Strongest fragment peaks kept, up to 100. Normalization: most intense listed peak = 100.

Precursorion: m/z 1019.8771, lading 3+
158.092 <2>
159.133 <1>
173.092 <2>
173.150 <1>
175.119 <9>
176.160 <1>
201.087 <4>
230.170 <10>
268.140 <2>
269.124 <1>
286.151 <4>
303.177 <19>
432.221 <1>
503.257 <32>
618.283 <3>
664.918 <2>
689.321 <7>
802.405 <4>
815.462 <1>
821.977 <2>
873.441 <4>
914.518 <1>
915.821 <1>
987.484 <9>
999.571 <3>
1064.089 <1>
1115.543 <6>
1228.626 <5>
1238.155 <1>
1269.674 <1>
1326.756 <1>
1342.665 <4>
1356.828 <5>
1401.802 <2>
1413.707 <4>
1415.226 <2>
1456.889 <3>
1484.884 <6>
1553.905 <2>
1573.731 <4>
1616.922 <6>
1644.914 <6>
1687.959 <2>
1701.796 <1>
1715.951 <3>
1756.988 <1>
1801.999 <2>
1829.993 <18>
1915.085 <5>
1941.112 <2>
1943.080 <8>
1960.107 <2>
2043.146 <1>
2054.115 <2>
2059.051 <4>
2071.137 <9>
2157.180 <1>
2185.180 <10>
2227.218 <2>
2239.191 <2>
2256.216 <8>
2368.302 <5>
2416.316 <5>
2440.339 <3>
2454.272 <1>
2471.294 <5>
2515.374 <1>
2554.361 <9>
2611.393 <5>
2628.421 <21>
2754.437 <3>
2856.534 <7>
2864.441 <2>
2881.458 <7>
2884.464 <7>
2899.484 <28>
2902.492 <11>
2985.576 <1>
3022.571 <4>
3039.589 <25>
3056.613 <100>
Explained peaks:
- 175.119: y1
- 303.177: y2
- 432.221: y3
- 503.257: y4
- 618.283: y5
- 689.321: y6
- 802.405: y7
- 873.441: y8
- 987.484: y9
- 1115.543: y10
- 1228.626: y11
- 1342.665: y12
- 1413.707: y13
- 1573.731: y14
- 1701.796: y15
- 2059.051: y16
- 2416.316: y17
- 2515.374: y18
- 201.087: b2
- 999.571: b7
- 1356.828: b8
- 1484.884: b9
- 1644.914: b10
- 1715.951: b11
- 1829.993: b12
- 1943.080: b13
- 2071.137: b14
- 2185.180: b15
- 2256.216: b16
- 2440.339: b18
- 158.092: y1-NH3
- 286.151: y2-NH3
- 2611.393: y19-H2O
- 2054.115: b14-NH3
- 2239.191: b16-NH3
- 1269.674: b19-NH3++
- 173.092: a2
- 1456.889: a9
- 1616.922: a10
- 1687.959: a11
- 1801.999: a12
- 1915.085: a13
- 2043.146: a14
- 2157.180: a15
- 230.170: cleaved tag
Possible sequences: {"AEIDNVK(tmt)K(tmt)QC(cam)ANLQNAIADAEQR": "99%"}
Mods: a TMT 6/10/11-plex tag on K7, a TMT 6/10/11-plex tag on K8 and carbamidomethylation on C10; Formula: C122[13C]8H219N37[15N]2O43S; Calculated monoisotopic mass: 3056.6079 Da; Intensity explained: 49%; Bonds covered: 19 of 22; Protein match: Keratin, type II cytoskeletal 5 (KRT5, P13647); Order taken from the database: A1-E2, I3-N5

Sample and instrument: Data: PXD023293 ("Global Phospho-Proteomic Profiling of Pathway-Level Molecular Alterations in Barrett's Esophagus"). Sample from Homo sapiens. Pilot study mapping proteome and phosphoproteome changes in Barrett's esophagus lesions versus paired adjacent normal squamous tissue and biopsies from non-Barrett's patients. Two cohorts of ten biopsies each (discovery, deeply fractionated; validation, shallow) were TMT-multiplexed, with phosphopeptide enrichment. Conditions of this sample: material: esophageal biopsy; multiplexed: Barrett's esophagus, paired adjacent normal and non-Barrett's control biopsies. Proteolysis was carried out with trypsin. The mass spectrometer was Q Exactive HF-X. Where isotope peaks gave a fragment's charge, it was converted to its singly charged m/z.